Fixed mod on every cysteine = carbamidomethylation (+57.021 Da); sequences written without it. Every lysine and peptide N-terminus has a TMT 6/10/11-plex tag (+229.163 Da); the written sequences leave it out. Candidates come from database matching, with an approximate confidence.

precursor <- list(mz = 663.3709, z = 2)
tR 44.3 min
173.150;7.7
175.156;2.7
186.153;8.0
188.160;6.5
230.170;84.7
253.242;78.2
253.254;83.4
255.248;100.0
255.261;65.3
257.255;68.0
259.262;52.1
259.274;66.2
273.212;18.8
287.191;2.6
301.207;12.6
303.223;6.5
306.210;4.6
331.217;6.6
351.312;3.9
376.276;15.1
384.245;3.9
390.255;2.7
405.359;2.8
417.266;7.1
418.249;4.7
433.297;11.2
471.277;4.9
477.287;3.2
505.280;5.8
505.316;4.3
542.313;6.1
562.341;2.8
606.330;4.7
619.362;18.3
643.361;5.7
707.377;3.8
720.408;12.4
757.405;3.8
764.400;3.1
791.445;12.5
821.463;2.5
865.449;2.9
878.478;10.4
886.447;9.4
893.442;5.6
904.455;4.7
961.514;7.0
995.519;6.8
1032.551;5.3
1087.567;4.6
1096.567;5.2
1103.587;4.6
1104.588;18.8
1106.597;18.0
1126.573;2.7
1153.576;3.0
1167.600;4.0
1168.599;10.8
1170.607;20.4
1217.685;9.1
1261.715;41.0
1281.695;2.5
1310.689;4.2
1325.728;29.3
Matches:
* TSSTTGEGK [high]
PTMs: only the fixed ones | Elemental formula: C49[13C]8H98N12[15N]2O21 | Precursor error: +2.4 ppm | Explained intensity: 22% | Cleavages seen: 8 of 8 | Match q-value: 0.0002 | Source protein: Peptidase S54 rhomboid domain-containing protein (MGAL_10B039153, A0A8B6CLZ0) | Protein positions: 303-311 | Species: Mytilus galloprovincialis | Residues the ladder does not order: none
Interpreted peaks: [(376.276, "y1"), (433.297, "y2"), (562.341, "y3"), (619.362, "y4"), (720.408, "y5"), (821.463, "y6"), (995.519, "y8"), (331.217, "b1"), (418.249, "b2"), (505.280, "b3"), (606.330, "b4"), (707.377, "b5"), (764.400, "b6"), (893.442, "b7"), (303.223, "a1"), (390.255, "a2"), (477.287, "a3"), (865.449, "a7"), (1325.728, "p"), (230.170, "whole tag")]

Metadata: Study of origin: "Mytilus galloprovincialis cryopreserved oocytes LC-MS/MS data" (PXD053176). The sample under study is from Mytilus galloprovincialis. Sample conditions: material: oocytes; multiplexed conditions: seawater control, DMSO 1.5 M, ethylene glycol 1.5 M, each cryoprotectant with flash freezing or monitored slow freezing; fraction: 3. The sample was digested using trypsin. Instrument of acquisition: LTQ Orbitrap Elite.